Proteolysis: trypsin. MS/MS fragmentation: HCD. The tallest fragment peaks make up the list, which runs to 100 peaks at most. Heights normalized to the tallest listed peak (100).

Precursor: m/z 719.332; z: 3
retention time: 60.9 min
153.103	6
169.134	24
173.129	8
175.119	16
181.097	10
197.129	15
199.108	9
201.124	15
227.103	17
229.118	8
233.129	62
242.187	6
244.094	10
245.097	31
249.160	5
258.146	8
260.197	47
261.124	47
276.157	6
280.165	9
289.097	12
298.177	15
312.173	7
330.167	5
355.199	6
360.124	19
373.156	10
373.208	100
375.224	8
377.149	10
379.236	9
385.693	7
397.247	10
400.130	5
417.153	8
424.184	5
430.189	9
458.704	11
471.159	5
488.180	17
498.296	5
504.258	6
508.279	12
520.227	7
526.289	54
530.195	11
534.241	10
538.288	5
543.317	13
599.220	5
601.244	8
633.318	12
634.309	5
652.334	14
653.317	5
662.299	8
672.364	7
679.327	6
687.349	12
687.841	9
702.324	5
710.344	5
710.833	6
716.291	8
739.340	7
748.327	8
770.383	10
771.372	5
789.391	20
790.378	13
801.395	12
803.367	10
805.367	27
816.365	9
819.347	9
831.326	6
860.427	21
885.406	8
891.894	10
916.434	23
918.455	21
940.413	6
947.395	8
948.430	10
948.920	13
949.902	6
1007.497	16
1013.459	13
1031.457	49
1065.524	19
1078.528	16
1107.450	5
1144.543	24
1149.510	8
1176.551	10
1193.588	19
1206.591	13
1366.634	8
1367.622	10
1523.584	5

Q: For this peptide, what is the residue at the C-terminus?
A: K (lysine).

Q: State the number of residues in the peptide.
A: Length: 18 residues.

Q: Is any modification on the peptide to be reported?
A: Yes, this peptide carries carbamidomethylation on C4 and carbamidomethylation on C7.

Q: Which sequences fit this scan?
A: PYLC[Carbamidomethyl]QQC[Carbamidomethyl]GAAFAHNYDLK
Match probability: 90%

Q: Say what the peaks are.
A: 233.129 (a2), 260.197 (y2), 261.124 (b2), 860.427 (y7), 789.391 (y6), 1007.497 (y8), 1078.528 (y9), 652.334 (y5), 1206.591 (y11), 289.097 (int C[Carbamidomethyl]GA), 948.430 (y16++), 534.241 (b4), 803.367 (y14-NH3++), 891.894 (y15++), 1366.634 (y12), 375.224 (y3), 417.153 (int C[Carbamidomethyl]QQ), 662.299 (b5), 739.340 (y13-NH3++), 242.187 (y2-H2O), 504.258 (y8++), 771.372 (y6-H2O), 538.288 (y4)

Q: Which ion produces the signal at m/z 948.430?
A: The ion y16++ gives the peak at m/z 948.430; it corresponds to the last 16 residues (LCQQCGAAFAHNYDLK), charge 2+.

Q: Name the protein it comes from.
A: Zinc finger and BTB domain-containing protein 7A (ZBTB7A, O95365), residues 437 to 454.

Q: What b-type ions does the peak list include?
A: b2, b4 and b5.